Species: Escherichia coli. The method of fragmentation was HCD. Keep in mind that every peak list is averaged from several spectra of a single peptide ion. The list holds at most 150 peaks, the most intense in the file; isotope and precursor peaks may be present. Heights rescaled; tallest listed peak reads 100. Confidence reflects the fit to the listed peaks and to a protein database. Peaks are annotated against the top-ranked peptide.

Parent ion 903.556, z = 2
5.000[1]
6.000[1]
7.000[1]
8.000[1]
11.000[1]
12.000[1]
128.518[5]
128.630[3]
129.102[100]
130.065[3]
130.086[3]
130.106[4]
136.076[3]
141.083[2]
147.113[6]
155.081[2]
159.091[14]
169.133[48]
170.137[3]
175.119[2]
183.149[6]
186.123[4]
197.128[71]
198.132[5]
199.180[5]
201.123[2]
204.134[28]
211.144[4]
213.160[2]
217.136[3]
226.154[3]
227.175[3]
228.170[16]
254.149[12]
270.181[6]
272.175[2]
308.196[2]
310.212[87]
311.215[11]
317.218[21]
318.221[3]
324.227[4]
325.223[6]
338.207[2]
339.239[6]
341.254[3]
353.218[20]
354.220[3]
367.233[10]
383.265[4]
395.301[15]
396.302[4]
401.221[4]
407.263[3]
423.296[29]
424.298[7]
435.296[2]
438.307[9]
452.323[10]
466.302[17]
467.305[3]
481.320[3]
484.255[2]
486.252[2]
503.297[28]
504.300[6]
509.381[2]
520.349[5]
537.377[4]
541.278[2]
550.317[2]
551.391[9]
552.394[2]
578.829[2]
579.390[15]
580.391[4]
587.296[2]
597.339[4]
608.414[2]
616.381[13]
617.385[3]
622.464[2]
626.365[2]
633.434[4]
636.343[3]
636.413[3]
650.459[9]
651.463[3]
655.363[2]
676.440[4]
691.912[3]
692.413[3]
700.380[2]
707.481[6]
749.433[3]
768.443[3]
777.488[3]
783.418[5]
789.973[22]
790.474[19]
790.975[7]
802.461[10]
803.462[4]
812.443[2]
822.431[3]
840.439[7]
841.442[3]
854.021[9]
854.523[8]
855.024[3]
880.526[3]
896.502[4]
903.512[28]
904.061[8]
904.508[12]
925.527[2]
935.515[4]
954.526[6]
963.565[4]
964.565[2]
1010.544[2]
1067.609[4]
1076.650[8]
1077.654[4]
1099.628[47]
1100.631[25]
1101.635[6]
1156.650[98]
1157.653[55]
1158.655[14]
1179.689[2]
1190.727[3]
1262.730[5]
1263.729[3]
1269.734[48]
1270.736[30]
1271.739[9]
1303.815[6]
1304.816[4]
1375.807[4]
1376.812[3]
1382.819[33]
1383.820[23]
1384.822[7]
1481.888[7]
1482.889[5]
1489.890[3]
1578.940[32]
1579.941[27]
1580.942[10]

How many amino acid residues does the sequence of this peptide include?
Number of residues: 16.

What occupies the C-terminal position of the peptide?
K, that is, lysine.

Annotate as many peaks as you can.
147.11: y1 +K
204.13: y2 +G
317.22: y3 +L
503.30: y4 +W
616.38: y5 +L
802.46: y6 +W
1099.63: y9 +PVT
550.32: y9^2+
1156.65: y10 +G
578.83: y10^2+
1269.73: y11 +L
1382.82: y12 +L
691.91: y12^2+
1481.89: y13 +V
1578.94: y14 +P
789.97: y14^2+
854.02: y15^2+ +K
228.17: b2 +VK
325.22: b3 +P
537.38: b5 +VL
650.46: b6 +L
707.48: b7 +G
1190.73: b11
1303.82: b12 +L
1489.89: b13 +W
129.10: y1-H2O
130.09: y1-NH3
186.12: y2-H2O
626.37: y11-H2O^2+
211.14: b2-NH3
308.20: b3-NH3
407.26: b4-NH3
520.35: b5-NH3
633.43: b6-NH3
509.38: a5
622.46: a6
155.08: GP internal
169.13: PV-CO internal
197.13: PV internal
199.18: LL-CO internal
201.12: VT internal
213.16: VL internal
226.15: KP internal
227.18: LL internal
254.15: GPV internal
310.21: PVL internal
367.23: LGPV internal
383.27: VLLG internal
401.22: TWL internal
423.30: PVLL internal
438.31: KPVL internal
484.26: PVTW internal
486.25: WLW internal
587.30: TWLW internal
597.34: PVTWL internal
783.42: PVTWLW internal
159.09: imm(W)
130.11: y1-H2O isotope
170.14: PV-CO internal isotope
198.13: PV internal isotope
311.22: PVL internal isotope
318.22: y3 isotope
424.30: PVLL internal isotope
504.30: y4 isotope
617.39: y5 isotope
651.46: b6 isotope
692.41: y12^2+ isotope
790.47: y14^2+ isotope
790.98: y14^2+ 2nd isotope
803.46: y6 isotope
854.52: y15^2+ isotope
855.02: y15^2+ 2nd isotope
1100.63: y9 isotope
1101.64: y9 2nd isotope
1157.65: y10 isotope
1158.66: y10 2nd isotope
1270.74: y11 isotope
1271.74: y11 2nd isotope
1304.82: b12 isotope
1383.82: y12 isotope
1384.82: y12 2nd isotope
1482.89: y13 isotope
1579.94: y14 isotope
1580.94: y14 2nd isotope

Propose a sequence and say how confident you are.
VKPVLLGPVTWLWLGK
P(correct): 99%

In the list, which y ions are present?
y1, y2, y3, y4, y5, y6, y9, y10, y11, y12, y13, y14 and y15.

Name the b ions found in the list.
b2, b3, b5, b6, b7, b11, b12 and b13.